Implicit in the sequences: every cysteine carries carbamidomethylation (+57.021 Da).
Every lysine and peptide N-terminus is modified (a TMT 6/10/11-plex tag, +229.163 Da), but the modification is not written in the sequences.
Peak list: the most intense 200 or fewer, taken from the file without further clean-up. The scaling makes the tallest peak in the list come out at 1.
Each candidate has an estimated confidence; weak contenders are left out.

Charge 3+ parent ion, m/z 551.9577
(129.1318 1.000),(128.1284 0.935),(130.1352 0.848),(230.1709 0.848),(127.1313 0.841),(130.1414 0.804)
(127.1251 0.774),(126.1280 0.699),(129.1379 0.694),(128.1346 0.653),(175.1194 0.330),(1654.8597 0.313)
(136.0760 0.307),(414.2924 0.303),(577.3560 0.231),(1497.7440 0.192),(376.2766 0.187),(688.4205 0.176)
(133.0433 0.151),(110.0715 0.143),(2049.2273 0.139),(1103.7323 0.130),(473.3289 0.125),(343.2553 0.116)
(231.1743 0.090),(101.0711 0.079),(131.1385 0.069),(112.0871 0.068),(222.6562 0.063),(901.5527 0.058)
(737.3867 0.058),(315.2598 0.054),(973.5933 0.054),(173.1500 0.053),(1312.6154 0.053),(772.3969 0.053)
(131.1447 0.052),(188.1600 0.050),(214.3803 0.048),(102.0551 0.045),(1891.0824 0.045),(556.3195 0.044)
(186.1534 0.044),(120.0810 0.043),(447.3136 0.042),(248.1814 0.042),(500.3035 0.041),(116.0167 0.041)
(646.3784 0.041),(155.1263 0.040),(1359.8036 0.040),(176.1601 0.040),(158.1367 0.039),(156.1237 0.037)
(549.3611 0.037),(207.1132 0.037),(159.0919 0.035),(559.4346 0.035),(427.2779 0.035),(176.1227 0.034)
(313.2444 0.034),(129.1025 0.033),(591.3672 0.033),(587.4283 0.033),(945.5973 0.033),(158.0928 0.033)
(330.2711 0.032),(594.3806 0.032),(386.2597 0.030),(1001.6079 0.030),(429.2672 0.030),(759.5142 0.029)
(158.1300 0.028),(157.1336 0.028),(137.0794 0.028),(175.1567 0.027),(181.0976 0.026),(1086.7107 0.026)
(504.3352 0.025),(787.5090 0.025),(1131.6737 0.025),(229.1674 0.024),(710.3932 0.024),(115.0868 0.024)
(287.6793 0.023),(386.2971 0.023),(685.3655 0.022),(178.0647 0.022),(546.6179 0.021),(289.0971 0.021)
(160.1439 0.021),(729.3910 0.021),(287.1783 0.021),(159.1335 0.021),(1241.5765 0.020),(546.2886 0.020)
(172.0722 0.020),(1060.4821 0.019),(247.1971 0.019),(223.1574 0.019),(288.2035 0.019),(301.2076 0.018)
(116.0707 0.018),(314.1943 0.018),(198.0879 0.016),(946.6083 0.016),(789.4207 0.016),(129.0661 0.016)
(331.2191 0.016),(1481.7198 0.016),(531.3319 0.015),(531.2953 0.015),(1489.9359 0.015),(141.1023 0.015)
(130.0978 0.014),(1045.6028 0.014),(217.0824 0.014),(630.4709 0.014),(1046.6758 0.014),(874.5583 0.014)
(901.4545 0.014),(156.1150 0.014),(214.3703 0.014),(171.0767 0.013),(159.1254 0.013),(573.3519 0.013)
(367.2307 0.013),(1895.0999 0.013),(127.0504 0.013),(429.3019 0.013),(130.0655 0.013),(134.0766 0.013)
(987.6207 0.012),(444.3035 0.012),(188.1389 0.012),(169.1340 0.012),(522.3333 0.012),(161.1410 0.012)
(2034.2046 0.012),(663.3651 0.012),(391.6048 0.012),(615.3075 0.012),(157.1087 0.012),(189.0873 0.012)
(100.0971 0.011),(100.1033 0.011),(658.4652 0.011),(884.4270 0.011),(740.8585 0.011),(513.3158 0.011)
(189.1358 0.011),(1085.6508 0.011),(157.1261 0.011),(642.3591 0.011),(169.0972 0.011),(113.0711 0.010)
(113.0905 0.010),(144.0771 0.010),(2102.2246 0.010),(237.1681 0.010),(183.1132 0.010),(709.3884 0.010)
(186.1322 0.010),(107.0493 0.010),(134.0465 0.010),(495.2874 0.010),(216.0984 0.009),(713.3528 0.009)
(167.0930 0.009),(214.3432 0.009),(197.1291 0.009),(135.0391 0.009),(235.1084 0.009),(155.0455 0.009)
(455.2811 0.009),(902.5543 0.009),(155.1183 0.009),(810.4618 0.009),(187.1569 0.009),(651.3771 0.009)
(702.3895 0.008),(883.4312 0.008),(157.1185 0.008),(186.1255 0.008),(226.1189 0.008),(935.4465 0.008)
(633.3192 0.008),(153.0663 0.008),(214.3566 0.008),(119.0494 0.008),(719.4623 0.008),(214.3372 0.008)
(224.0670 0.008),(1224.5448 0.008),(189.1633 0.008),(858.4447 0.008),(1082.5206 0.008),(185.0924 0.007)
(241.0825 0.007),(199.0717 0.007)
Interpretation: LAYCQSEELRR
Est. probability: 0.99
Mods: only the fixed ones | Elemental formula: C67[13C]4H117N20[15N]O22S | Theoretical neutral mass: 1652.8507 Da | Precursor mass error: +0.3 ppm | Matched intensity: 72% | Cleavages seen: 10 of 10 | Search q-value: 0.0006 | Source protein: DNA primase large subunit (PRIM2, P49643) | Precursor neutral mass: 1652.851 Da | Order taken from the database: none
Peak assignments: immonium Q (101.07) | immonium E (102.06) | immonium R-17 (112.09) | immonium R-17 iso1 (113.09) | reporter ion (126.13) | reporter ion (127.13) | reporter ion (127.13) | reporter ion (128.13) | reporter ion (128.13) | reporter ion (129.13) | reporter ion (129.14) | reporter ion (130.14) | reporter ion (130.14) | reporter ion (131.14) | reporter ion (131.14) | immonium C(cam) (133.04) | immonium C(cam) iso1 (134.05) | immonium Y (136.08) | immonium Y iso1 (137.08) | y1-18 (157.11) | y1-17 (158.09) | y1 (175.12) | y1 iso1 (176.12) | y3^2 (222.66) | y3^2 iso1 (223.16) | cleaved tag (230.17) | cleaved tag iso1 (231.17) | y4^2 (287.18) | y2-17 (314.19) | a1 (315.26) | y2 (331.22) | b1 (343.26) | a2 (386.30) | b2 (414.29) | y3-17 (427.28) | y3 (444.30) | precursor-17^3 (546.29) | precursor-17^3 iso1 (546.62) | a3 (549.36) | y4-17 (556.32) | y4 (573.35) | b3 (577.36) | y5-17 (685.37) | y5 (702.39) | a4 (709.39) | b4 (737.39) | y6-17 (772.40) | y6 (789.42) | b6-17 (935.45) | y8-17 (1060.48)

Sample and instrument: In terms of species, the sample is from Homo sapiens. Sample details: strain: iPSC line with NKX2-1 GFP and SFTPC tdTomato reporters; material: iPSC-derived alveolar epithelial type 2 cells; genotype: doxycycline-inducible KRAS G12D in AAVS1; extract: whole proteome; tmt mix: doxycycline vs vehicle. The protease here was trypsin. Tandem mass spectra were obtained on Q Exactive HF-X. These are deconvoluted peaks, so an ion of higher charge, the precursor included, can appear at its 1+ m/z.